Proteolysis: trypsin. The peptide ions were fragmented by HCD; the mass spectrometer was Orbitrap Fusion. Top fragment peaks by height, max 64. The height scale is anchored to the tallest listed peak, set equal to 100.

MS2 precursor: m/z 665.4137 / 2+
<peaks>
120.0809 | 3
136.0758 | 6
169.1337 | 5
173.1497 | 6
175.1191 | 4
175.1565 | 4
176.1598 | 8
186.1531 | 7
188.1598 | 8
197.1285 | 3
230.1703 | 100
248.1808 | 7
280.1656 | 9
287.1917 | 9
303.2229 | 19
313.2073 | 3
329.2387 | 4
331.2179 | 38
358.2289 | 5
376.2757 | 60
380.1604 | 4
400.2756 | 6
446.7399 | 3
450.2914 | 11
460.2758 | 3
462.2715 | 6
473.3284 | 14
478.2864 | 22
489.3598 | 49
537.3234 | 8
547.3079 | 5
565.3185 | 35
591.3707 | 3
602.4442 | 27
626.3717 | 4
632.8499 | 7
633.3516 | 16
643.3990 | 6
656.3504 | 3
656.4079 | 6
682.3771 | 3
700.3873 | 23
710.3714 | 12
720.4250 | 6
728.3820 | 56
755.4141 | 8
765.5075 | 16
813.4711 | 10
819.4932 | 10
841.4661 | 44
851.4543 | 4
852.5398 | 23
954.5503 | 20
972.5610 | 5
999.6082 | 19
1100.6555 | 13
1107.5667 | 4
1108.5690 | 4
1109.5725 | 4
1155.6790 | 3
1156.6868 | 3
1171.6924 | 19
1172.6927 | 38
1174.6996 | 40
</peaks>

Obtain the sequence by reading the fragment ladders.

In neutral form, the 2+ precursor at m/z 665.4137 has a mass of 1328.813 Da.

Reading the y ions from the C-terminus, with water plus a proton (19.018) as the start:
y1 376.2757: +357.2579 = K(+229.16)
y2 489.3598: +113.0841 = L/I
y3 602.4442: +113.0844 = L/I
y4 765.5075: +163.0633 = Y
y5 852.5398: +87.0323 = S
y6 999.6082: +147.0684 = F
Difference between MH+ and the last y ion: 330.21 = T with the terminal +229.16

b series, N-terminal end first, starting from the mass of a proton (1.007):
b1 331.2179: +330.2106 = T with the terminal +229.16
b2 478.2864: +147.0685 = F
b3 565.3185: +87.0321 = S
b4 728.3820: +163.0635 = Y
b5 841.4661: +113.0841 = L/I
b6 954.5503: +113.0842 = L/I
Last b ion to MH+ minus water: 357.26 = K(+229.16)

Assigned peptide (tmt)-TFSYILK(tmt), theoretical mass 1328.811 Da. The masses do not tell L from I, so that choice is not read from the ladders.

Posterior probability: 99%
Matched peaks:
120.0809  immonium F
136.0758  immonium Y
230.1703  tag ion
303.2229  a1
331.2179  b1
376.2757  y1
450.2914  a2
460.2758  b2-H2O
478.2864  b2
489.3598  y2
537.3234  a3
547.3079  b3-H2O
565.3185  b3
602.4442  y3
656.4079  precursor-H2O^2
700.3873  a4
710.3714  b4-H2O
728.3820  b4
765.5075  y4
813.4711  a5
841.4661  b5
852.5398  y5
954.5503  b6
999.6082  y6